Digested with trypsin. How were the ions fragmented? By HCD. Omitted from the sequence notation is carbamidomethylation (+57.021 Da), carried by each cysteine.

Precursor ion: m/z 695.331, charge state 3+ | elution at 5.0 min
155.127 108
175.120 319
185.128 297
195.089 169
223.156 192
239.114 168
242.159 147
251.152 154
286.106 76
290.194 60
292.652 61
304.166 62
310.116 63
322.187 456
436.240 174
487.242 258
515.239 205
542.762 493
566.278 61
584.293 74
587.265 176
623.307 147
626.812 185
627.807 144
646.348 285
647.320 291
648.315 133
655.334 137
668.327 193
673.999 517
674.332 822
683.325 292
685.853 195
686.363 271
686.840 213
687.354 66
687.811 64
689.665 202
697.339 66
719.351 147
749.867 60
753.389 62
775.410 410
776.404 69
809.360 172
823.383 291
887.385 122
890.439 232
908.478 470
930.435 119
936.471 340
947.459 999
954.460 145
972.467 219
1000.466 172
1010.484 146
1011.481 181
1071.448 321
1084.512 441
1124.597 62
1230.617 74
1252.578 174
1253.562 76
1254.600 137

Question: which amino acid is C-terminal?
Arginine, written R.

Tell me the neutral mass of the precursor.
It is 2082.971 Da, since (m/z − 1.00728) × 3 gives that value.

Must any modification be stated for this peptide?
Modified: yes (oxidation on M7).

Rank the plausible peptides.
- RDGWPAM[+15.9949]GIHGDKSQQER [0.99]

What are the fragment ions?
y1 (175.120), y2 (304.166), internal HGD (310.116), a4 (487.242), b4 (515.239), y9++ (542.762), y11++ (627.807), y5 (647.320), a6 (655.334), parent-CH4SO+++ (673.999), parent-CH4SO+++ iso1 (674.332), b6 (683.325), parent-NH3+++ (689.665), b13++ (719.351), y6 (775.410), b8-CH4SO (823.383), b8 (887.385), y7 (890.439), y8-NH3 (930.435), b9-CH4SO (936.471), y8 (947.459), b9 (1000.466), y9 (1084.512), y11 (1254.600)

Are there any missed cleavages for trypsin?
Missed cleavage count: 2; located after R1 and K13.

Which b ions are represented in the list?
b4, b6, b8, b9 and b13.